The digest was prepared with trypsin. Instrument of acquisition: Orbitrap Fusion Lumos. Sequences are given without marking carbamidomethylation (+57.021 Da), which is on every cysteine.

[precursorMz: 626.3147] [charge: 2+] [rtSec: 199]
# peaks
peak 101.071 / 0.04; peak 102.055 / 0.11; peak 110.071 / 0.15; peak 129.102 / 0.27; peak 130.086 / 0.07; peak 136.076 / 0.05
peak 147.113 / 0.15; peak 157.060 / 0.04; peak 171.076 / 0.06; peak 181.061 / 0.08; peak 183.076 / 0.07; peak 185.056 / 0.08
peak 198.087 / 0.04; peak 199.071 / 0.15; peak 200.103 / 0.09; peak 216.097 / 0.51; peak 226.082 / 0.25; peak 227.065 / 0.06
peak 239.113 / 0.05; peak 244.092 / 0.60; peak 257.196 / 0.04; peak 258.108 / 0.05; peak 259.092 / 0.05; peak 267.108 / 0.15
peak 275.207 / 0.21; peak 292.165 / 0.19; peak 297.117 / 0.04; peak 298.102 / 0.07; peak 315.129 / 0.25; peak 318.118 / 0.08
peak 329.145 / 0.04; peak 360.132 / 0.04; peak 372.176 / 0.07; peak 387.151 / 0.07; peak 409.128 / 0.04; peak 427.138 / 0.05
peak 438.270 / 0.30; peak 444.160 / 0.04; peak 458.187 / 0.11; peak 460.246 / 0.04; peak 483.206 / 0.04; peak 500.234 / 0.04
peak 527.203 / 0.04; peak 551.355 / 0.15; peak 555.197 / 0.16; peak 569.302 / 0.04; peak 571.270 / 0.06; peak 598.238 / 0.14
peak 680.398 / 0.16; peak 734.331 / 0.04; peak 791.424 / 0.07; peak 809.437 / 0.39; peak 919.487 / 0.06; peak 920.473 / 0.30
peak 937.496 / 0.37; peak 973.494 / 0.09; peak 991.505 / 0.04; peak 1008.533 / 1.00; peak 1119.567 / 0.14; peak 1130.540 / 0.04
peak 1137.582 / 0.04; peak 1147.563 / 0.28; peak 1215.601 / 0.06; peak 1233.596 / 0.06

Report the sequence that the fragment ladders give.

The 2+ precursor at m/z 626.3147 corresponds to a neutral mass of 1250.615 Da.

y-ion series, C-terminus onward, starting at 19.018 (water plus a proton):
y1 147.113: +128.095 = K
y2 275.207: +128.094 = K
y3 438.270: +163.063 = Y
y4 551.355: +113.085 = L/I
y5 680.398: +129.043 = E
y6 809.437: +129.039 = E
y7 937.496: +128.059 = Q
y8 1008.533: +71.037 = A
y9 1137.582: +129.049 = E
End of the y ladder to MH+: 114.04 = N

b ions, from the N-terminus, starting at a proton (1.007):
b2 244.092: +243.085 = a gap that could be D + Q, or E + N, or G + W
b3 315.129: +71.037 = A

The assignment is NEAQEEIYKK, and calculation gives its mass as 1250.614 Da. The mass differences alone cannot distinguish L from I.

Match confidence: 0.99
Interpreted peaks: y1 147.113 | y2 275.207 | y3 438.270 | y4 551.355 | y5 680.398 | y6 809.437 | y7 937.496 | y8 1008.533 | y9 1137.582 | b2 244.092 | b3 315.129 | y1-H2O 129.102 | y1-NH3 130.086 | y2-H2O 257.196 | y6-H2O 791.424 | y7-H2O 919.487 | y7-NH3 920.473 | y7-H2O^2+ 460.246 | y8-NH3 991.505 | y9-H2O 1119.567 | b2-H2O 226.082 | b2-NH3 227.065 | b3-H2O 297.117 | b3-NH3 298.102 | a2 216.097 | internal-AQ 200.103 | internal-QE 258.108 | internal-EE 259.092 | internal-YK 292.165 | internal-EAQ 329.145 | internal-EEI 372.176 | internal-QEE 387.151 | internal-EAQE 458.187 | internal-QEEI 500.234 | imm. Q 101.071 | imm. E 102.055 | imm. Y 136.076